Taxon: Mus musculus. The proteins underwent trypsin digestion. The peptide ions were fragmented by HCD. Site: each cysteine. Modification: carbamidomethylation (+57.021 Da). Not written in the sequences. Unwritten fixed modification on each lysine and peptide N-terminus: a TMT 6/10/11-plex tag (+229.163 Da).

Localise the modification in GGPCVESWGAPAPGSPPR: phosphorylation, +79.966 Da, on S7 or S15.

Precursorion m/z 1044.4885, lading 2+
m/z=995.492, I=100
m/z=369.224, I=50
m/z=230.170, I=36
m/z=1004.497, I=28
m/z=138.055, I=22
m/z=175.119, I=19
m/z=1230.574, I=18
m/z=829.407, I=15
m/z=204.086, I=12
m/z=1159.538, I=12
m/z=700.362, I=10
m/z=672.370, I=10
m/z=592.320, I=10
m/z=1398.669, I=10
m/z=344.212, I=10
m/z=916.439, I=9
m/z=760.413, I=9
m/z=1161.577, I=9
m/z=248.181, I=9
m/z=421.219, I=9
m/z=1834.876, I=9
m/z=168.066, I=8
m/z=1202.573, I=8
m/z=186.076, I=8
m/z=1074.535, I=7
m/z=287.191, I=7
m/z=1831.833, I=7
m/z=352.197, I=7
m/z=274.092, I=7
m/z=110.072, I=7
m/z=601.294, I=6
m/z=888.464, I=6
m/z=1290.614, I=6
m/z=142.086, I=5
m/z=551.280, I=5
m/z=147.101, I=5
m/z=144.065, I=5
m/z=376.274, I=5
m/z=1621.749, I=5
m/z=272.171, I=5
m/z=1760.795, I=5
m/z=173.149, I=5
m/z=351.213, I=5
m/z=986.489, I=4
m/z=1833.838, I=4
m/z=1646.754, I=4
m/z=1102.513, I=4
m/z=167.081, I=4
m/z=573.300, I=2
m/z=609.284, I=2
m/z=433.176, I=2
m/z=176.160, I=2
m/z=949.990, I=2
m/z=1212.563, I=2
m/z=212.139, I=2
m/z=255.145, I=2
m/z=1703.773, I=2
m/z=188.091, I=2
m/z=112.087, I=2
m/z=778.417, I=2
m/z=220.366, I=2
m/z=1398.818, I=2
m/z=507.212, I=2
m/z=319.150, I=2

Take b9 at 1159.538, b10 at 1230.574 and b12 at 1398.669: this evidence fits S15 and not S7. Modification site S15, peptide GGPCVESWGAPAPGS[Phospho]PPR.

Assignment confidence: very high, 99%
Peak assignments: 112.087 is immonium R-NH3, 175.119 is y1, 230.170 is cleaved tag, 255.145 is y2-NH3, 272.171 is y2, 287.191 is b1, 344.212 is b2, 351.213 is y3-H2O, 352.197 is y3-NH3, 369.224 is y3, 573.300 is a4, 592.320 is y6-H3PO4, 601.294 is b4, 672.370 is a5, 700.362 is b5, 760.413 is y8-H3PO4, 829.407 is b6, 888.464 is y10-H3PO4, 916.439 is b7, 995.492 is parent-H3PO4++, 1102.513 is b8, 1159.538 is b9, 1161.577 is y12-H3PO4, 1202.573 is a10, 1212.563 is b10-H2O, 1230.574 is b10, 1290.614 is y13-H3PO4, 1398.669 is b12, 1621.749 is b15-H3PO4